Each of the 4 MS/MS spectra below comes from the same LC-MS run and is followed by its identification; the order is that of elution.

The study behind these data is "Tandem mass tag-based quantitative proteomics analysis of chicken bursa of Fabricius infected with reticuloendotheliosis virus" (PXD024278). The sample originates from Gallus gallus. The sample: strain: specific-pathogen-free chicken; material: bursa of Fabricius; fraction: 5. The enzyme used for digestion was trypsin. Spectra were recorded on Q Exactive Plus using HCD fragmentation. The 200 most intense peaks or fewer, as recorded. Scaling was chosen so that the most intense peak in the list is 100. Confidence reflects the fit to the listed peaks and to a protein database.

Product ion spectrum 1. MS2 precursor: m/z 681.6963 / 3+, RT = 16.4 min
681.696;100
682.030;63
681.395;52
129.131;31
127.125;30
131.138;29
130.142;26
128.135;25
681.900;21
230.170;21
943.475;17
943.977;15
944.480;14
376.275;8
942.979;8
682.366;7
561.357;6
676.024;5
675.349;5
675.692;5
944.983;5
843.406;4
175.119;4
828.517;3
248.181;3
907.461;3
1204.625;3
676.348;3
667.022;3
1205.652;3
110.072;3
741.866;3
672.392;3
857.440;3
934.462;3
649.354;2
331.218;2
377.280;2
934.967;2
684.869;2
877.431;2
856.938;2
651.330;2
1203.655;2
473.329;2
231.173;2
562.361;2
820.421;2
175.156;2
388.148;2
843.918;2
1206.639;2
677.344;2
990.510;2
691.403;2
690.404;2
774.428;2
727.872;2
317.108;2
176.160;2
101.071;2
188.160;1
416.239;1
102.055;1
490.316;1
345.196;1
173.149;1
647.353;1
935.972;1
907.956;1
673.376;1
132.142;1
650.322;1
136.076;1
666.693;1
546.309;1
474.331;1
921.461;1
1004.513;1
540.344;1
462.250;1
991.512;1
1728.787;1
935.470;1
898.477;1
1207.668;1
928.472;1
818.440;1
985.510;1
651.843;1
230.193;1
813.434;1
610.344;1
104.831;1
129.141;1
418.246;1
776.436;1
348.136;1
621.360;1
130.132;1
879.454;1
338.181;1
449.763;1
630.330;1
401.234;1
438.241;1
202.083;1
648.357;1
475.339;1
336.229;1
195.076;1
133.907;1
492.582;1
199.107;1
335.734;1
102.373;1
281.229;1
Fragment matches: Q immonium = 101.071 | E immonium = 102.055 | tag reporter = 127.125 | tag reporter = 128.135 | tag reporter = 129.131 | tag reporter = 129.141 | tag reporter = 130.132 | tag reporter = 130.142 | tag reporter = 131.138 | tag reporter isotope = 132.142 | tag ion = 230.170 | tag ion isotope = 231.173 | b(1) = 331.218 | y(1) = 376.275 | y(1) isotope = 377.280 | b(2) = 418.246 | b(3) = 546.309 | y(3) = 561.357 | y(3) isotope = 562.361 | a(4) = 647.353 | a(4) isotope = 648.357 | b(4) = 675.349 | b(4) isotope = 676.348 | parent^3 = 681.696 | parent^3 isotope = 682.030 | parent^3 2nd isotope = 682.366 | y(10)^2 = 684.869 | b(5) = 774.428 | y(12)^2 = 813.434 | y(13)^2 = 856.938 | y(13)^2 isotope = 857.440 | b(7)-H2O = 985.510 | b(9) = 1203.655
Likeliest peptide: [+229.1629]-TSQEVTQLSQEGQK[+229.1629] and a sodium ion in place of a proton (+21.982 Da), position not fixed by the fragments
Reliability: 90%

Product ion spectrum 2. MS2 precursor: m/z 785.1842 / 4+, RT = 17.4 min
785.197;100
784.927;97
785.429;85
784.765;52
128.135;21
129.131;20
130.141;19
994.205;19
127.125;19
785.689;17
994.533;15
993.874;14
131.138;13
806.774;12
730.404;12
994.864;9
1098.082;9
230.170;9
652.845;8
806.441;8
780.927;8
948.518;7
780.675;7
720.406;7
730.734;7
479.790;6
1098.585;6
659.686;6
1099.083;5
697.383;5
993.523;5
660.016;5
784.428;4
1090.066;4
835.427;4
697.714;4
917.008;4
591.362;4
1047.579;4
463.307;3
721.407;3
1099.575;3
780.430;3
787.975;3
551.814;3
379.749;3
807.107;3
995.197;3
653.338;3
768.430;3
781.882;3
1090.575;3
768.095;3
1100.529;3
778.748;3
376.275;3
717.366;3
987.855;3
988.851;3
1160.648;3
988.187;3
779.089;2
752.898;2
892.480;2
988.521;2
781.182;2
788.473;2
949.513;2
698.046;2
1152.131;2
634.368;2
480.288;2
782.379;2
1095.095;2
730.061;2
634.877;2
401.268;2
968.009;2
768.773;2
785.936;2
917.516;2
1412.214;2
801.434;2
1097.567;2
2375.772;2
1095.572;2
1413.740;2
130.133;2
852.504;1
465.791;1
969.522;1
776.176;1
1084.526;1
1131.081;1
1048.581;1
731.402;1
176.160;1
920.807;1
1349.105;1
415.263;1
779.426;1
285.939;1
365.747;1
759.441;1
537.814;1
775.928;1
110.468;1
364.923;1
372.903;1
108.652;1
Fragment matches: tag reporter = 127.125 | tag reporter = 128.135 | tag reporter = 129.131 | tag reporter = 130.133 | tag reporter = 130.141 | tag reporter = 131.138 | tag ion = 230.170 | y(1) = 376.275 | b(3)^2 = 379.749 | b(4)^2 = 415.263 | y(2) = 463.307 | b(5)^2 = 479.790 | b(5)^2 isotope = 480.288 | b(7)^2 = 551.814 | y(3) = 591.362 | b(9)^2 = 652.845 | b(13)^3 = 659.686 | b(13)^3 isotope = 660.016 | b(14)^3 = 697.383 | b(14)^3 isotope = 697.714 | b(14)^3 2nd isotope = 698.046 | b(10)^2 = 717.366 | y(4) = 720.406 | y(4) isotope = 721.407 | b(15)^3 = 730.404 | b(15)^3 isotope = 730.734 | b(16)^3 = 768.095 | b(16)^3 isotope = 768.430 | parent-H2O^4 = 780.430 | parent-NH3^4 = 780.675 | parent-NH3^4 isotope = 780.927 | parent-NH3^4 2nd isotope = 781.182 | b(11)^2 = 781.882 | b(11)^2 isotope = 782.379 | parent^4 = 784.927 | y(10)^2 = 787.975 | y(10)^2 isotope = 788.473 | b(17)^3 = 806.441 | b(17)^3 isotope = 806.774 | b(17)^3 2nd isotope = 807.107 | y(5) = 835.427 | y(11)^2 = 852.504 | y(12)^2 = 917.008 | y(12)^2 isotope = 917.516 | y(6) = 948.518 | y(6) isotope = 949.513 | y(7) = 1047.579 | y(7) isotope = 1048.581 | y(16)^2 = 1090.066 | y(16)^2 isotope = 1090.575 | b(15)^2 = 1095.095 | y(8) = 1160.648
Likeliest peptide: [+229.1629]-K[+229.1629]GNAEGSSDEEGK[+229.1629]LVIDEQSK[+229.1629] as its M+1 isotope
Reliability: 99%
Taxon: Gallus gallus

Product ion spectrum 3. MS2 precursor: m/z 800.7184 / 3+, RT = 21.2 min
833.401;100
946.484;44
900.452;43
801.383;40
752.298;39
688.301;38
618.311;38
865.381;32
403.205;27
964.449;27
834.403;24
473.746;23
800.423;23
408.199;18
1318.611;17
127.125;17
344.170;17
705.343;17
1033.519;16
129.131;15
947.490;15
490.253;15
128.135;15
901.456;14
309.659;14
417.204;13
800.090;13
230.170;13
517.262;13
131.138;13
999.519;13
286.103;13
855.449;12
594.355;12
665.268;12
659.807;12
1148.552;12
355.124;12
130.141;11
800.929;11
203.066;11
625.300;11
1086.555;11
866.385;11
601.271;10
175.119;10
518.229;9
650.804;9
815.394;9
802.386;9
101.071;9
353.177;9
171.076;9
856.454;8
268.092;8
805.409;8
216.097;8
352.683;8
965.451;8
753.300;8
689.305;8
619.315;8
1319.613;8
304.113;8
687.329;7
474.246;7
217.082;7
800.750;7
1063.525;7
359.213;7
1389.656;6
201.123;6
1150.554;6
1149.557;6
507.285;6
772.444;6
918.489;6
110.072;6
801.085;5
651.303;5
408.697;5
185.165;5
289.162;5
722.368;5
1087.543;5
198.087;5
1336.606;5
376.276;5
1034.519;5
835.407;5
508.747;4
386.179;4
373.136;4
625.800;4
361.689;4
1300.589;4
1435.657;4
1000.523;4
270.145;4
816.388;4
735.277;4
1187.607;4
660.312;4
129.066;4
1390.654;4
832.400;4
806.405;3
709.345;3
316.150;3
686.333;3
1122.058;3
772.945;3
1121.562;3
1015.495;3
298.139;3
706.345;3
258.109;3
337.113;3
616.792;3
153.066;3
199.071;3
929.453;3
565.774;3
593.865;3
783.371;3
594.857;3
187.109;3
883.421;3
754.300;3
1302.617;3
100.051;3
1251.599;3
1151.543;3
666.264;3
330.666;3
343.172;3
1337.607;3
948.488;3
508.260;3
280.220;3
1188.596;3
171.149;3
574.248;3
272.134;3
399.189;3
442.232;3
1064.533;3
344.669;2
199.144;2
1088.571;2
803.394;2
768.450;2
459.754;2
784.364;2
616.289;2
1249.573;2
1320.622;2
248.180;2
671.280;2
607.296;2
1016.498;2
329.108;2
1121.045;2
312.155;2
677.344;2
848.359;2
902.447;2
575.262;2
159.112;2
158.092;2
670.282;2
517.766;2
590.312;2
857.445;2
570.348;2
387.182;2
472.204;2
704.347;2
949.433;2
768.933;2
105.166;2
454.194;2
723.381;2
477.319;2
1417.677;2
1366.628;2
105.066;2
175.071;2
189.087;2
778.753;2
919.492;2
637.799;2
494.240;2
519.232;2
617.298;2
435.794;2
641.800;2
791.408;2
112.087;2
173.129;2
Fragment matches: Q immonium = 101.071 | R-NH3 immonium = 112.087 | tag reporter = 127.125 | tag reporter = 128.135 | tag reporter = 129.131 | tag reporter = 130.141 | tag reporter = 131.138 | y(1)-NH3 = 158.092 | SV-CO internal = 159.112 | TS-H2O internal = 171.076 | VV-CO internal = 171.149 | IS-CO internal = 173.129 | SD-CO internal = 175.071 | y(1) = 175.119 | SV internal = 187.109 | TS internal = 189.087 | QS-H2O internal = 198.087 | DT-H2O internal = 199.071 | VV internal = 199.144 | IS internal = 201.123 | SD internal = 203.066 | QS internal = 216.097 | DT internal = 217.082 | tag ion = 230.170 | y(2)-NH3 = 272.134 | SDT-H2O internal = 286.103 | y(2) = 289.162 | ISD-H2O internal = 298.139 | SDT internal = 304.113 | ISD internal = 316.150 | b(1) = 359.213 | y(3)-NH3 = 386.179 | y(3)-NH3 isotope = 387.182 | y(3) = 403.205 | b(2) = 490.253 | y(4) = 518.229 | y(4) isotope = 519.232 | a(3) = 590.312 | y(5)-CH4SO = 601.271 | b(3) = 618.311 | b(3) isotope = 619.315 | y(5) = 665.268 | a(4) = 677.344 | b(4)-H2O = 687.329 | y(6)-CH4SO = 688.301 | y(6)-CH4SO isotope = 689.305 | b(4) = 705.343 | b(4) isotope = 706.345 | y(6)-NH3 = 735.277 | y(6) = 752.298 | y(6) isotope = 753.300 | y(6) 2nd isotope = 754.300 | y(7)-CH4SO = 801.383 | y(7)-CH4SO isotope = 802.386 | y(7)-CH4SO 2nd isotope = 803.394 | a(5) = 805.409 | a(5) isotope = 806.405 | b(5)-H2O = 815.394 | b(5) = 833.401 | b(5) isotope = 834.403 | b(5) 2nd isotope = 835.407 | y(7)-NH3 = 848.359 | y(7) = 865.381 | y(7) isotope = 866.385 | y(8)-CH4SO = 900.452 | y(8)-CH4SO isotope = 901.456 | a(6) = 918.489 | a(6) isotope = 919.492 | b(6)-NH3 = 929.453 | b(6) = 946.484 | b(6) isotope = 947.490 | b(6) 2nd isotope = 948.488 | y(8) = 964.449 | y(8) isotope = 965.451 | y(9)-CH4SO = 999.519 | y(9)-CH4SO isotope = 1000.523 | b(7) = 1033.519 | b(7) isotope = 1034.519 | y(9) = 1063.525 | y(9) isotope = 1064.533 | y(10)-CH4SO = 1086.555 | b(8) = 1148.552 | b(8) isotope = 1149.557 | y(10) = 1150.554 | y(11)-CH4SO = 1187.607 | y(11) = 1251.599 | b(10)-H2O = 1318.611 | b(10)-H2O isotope = 1319.613 | b(10)-H2O 2nd isotope = 1320.622 | y(12) = 1366.628 | y(13)-CH4SO = 1389.656 | y(13)-CH4SO isotope = 1390.654 | b(11)-H2O = 1417.677 | y(13)-H2O = 1435.657
Likeliest peptide: [+229.1629]-EMQSQISDTSVVLSM[+15.9949]DNNR as its M+1 isotope
Reliability: 99%
Taxon: Gallus gallus

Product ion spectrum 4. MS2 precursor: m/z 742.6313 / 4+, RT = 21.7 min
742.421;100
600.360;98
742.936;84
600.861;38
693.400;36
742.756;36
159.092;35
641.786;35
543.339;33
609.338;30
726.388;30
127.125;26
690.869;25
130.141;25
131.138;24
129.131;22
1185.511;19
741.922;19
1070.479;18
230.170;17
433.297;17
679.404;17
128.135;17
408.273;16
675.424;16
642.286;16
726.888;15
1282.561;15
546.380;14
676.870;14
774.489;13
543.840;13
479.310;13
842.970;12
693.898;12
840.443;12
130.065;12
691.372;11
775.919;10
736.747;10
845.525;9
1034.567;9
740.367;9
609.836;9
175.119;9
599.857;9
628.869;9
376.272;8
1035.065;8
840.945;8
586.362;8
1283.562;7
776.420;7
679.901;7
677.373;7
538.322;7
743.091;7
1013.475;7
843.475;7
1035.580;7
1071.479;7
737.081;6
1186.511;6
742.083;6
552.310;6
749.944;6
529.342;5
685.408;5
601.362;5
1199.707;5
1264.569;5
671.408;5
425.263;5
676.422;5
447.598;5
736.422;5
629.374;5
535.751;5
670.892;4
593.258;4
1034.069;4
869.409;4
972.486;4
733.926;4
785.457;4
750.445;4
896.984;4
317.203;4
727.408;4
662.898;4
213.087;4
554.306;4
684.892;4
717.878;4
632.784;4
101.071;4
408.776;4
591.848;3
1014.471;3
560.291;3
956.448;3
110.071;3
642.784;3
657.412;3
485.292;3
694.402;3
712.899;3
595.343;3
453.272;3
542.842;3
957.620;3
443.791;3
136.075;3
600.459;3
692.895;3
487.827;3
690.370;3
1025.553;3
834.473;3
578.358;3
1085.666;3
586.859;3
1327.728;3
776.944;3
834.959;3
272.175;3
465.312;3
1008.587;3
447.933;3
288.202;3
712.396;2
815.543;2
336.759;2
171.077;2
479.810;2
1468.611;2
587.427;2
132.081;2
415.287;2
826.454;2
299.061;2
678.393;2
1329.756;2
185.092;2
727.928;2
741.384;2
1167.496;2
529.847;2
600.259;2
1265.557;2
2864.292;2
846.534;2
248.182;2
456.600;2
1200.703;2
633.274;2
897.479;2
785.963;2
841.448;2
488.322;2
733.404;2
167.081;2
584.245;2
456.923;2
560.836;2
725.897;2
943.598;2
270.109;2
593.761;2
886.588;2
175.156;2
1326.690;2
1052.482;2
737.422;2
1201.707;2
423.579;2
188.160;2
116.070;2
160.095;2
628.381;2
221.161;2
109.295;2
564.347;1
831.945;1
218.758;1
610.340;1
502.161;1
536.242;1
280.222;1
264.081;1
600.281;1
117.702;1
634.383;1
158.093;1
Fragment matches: Q immonium = 101.071 | H immonium = 110.071 | tag reporter = 127.125 | tag reporter = 128.135 | tag reporter = 129.131 | tag reporter = 130.141 | tag reporter = 131.138 | y(1)-NH3 = 158.093 | W immonium = 159.092 | W immonium isotope = 160.095 | y(1) = 175.119 | DP-CO internal = 185.092 | DP internal = 213.087 | tag ion = 230.170 | PN[+0.9840]G internal = 270.109 | y(2) = 288.202 | b(3)^2 = 408.273 | b(3)^2 isotope = 408.776 | y(3) = 425.263 | b(4)^2 = 443.791 | b(5)^2 = 479.310 | b(5)^2 isotope = 479.810 | y(10)^2 = 535.751 | b(6)^2 = 543.339 | b(6)^2 isotope = 543.840 | y(4) = 554.306 | y(11)-H2O^2 = 584.245 | b(1) = 587.427 | b(7)-NH3^2 = 591.848 | y(11)^2 = 593.258 | y(11)^2 isotope = 593.761 | b(7)^2 = 600.360 | b(7)^2 isotope = 600.861 | b(7)^2 2nd isotope = 601.362 | y(12)-H2O^2 = 632.784 | y(12)-NH3^2 = 633.274 | y(12)^2 = 641.786 | y(12)^2 isotope = 642.286 | y(12)^2 2nd isotope = 642.784 | b(8)-NH3^2 = 684.892 | b(8)^2 = 693.400 | b(8)^2 isotope = 693.898 | b(8)^2 2nd isotope = 694.402 | y(6) = 740.367 | b(9)^2 = 749.944 | b(9)^2 isotope = 750.445 | b(10)-NH3^2 = 776.944 | b(10)^2 = 785.457 | b(10)^2 isotope = 785.963 | b(3) = 815.543 | b(11)-NH3^2 = 834.473 | b(11)^2 = 842.970 | b(11)^2 isotope = 843.475 | y(7) = 869.409 | b(4) = 886.588 | y(8) = 956.448 | b(5) = 957.620 | y(9) = 1013.475 | y(9) isotope = 1014.471 | y(10)-H2O = 1052.482 | y(10) = 1070.479 | y(10) isotope = 1071.479 | b(6) = 1085.666 | y(11)-H2O = 1167.496 | y(11) = 1185.511 | y(11) isotope = 1186.511 | b(7) = 1199.707 | b(7) isotope = 1200.703 | b(7) 2nd isotope = 1201.707 | y(12)-H2O = 1264.569 | y(12)-NH3 = 1265.557 | y(12) = 1282.561 | y(12) isotope = 1283.562 | y(14) = 1468.611
Likeliest peptide: [+229.1629]-K[+229.1629]IDAAQNWLADPN[+0.9840]GGSEGEEHIR as its M+1 isotope
Reliability: 90%
Taxon: Gallus gallus